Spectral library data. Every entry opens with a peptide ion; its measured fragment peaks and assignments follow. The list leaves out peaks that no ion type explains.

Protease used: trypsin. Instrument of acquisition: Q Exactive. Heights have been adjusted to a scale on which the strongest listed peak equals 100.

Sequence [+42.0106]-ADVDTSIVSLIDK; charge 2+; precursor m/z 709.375
114.0553	61	b1
129.1025	53	y1-H2O
147.1130	54	y1
229.0822	100	b2
262.1396	52	y2
300.1555	64	a3
328.1502	30	b3
330.1297	28	internal DVD
375.2240	27	y3
488.3077	29	y4
575.3402	93	y5
674.4069	20	y6
787.4928	17	y7
874.5234	21	y8
975.5710	18	y9
1090.5981	32	y10
ID confidence: near certain, 99%